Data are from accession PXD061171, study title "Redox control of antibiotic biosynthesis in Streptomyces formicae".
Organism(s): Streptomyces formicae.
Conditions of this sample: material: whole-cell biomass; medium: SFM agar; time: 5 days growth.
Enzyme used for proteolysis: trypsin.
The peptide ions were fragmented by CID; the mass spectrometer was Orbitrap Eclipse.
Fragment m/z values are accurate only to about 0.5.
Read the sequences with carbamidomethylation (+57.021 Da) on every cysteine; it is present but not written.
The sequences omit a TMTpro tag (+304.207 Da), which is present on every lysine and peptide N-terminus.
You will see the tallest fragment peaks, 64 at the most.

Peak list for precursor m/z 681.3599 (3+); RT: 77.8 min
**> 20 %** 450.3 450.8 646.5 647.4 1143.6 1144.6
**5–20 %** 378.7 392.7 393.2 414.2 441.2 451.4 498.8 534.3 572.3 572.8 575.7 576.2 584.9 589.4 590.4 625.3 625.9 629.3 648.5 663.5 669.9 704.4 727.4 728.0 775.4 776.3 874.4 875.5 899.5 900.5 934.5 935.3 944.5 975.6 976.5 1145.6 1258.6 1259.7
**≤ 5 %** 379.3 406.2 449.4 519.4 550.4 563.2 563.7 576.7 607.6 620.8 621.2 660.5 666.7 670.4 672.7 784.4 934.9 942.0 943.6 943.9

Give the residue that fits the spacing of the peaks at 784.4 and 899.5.
Between the peaks lies a gap of 115.1, matching aspartate (D), for which the residue mass is 115.0.

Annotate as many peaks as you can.
y4 = 589.4; y5 = 704.4; y6 = 775.4; y7 = 874.4; y8 = 975.6; y10 = 1143.6; y11 = 1258.6; b1 = 406.2; b2 = 519.4; b3 = 590.4; b5 = 784.4; b5^2 = 392.7; b6 = 899.5; b6^2 = 450.3; b7^2 = 498.8; b8^2 = 534.3; b9^2 = 584.9; b11^2 = 669.9; b15^2 = 934.5; y6 13C = 776.3; y7 13C = 875.5; b6 13C = 900.5; y10 13C = 1144.6; y11 13C = 1259.7

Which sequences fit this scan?
TLAGHDPATVADWLDR
Assignment confidence: high

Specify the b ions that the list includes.
b1, b2, b3, b5, b6, b7, b8, b9, b11 and b15.